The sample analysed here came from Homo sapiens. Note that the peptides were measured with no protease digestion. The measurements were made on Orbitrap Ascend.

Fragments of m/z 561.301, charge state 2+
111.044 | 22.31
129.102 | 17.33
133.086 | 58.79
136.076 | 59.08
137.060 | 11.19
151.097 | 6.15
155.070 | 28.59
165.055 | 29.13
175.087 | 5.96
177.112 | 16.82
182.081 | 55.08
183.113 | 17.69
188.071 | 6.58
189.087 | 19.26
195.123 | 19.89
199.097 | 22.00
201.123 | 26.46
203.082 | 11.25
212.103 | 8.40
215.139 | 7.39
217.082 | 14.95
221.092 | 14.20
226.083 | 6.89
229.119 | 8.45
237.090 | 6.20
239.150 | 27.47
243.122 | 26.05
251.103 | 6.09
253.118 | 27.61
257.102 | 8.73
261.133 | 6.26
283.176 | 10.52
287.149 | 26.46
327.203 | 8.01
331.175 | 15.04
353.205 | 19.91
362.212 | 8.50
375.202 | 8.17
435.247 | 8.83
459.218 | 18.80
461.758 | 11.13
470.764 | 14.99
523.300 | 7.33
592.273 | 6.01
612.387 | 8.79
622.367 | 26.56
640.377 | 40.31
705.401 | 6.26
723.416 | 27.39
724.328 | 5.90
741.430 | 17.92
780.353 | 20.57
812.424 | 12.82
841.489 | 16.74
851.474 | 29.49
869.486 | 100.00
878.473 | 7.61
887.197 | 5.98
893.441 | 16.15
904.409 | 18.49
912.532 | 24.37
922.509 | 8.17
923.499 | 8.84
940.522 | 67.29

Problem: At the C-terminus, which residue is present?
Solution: Y (tyrosine).

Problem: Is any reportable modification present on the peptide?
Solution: None.

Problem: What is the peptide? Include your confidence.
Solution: EVRVGVTQAY
ID confidence: 99%

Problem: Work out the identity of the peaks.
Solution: 182.08 (y1); 253.12 (y2); 229.12 (b2); 640.38 (b6); 741.43 (b7); 869.49 (b8); 435.25 (b8++); 940.52 (b9); 470.76 (b9++); 523.30 (b5-H2O); 622.37 (b6-H2O); 723.42 (b7-H2O); 362.21 (b7-H2O++); 851.47 (b8-H2O); 922.51 (b9-H2O); 923.50 (b9-NH3); 461.76 (b9-H2O++); 201.12 (a2); 612.39 (a6); 841.49 (a8); 912.53 (a9); 136.08 (immonium Y)

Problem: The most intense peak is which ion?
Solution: The annotation at m/z 869.486 is b8, which stands for the first 8 residues (EVRVGVTQ), charge 1+.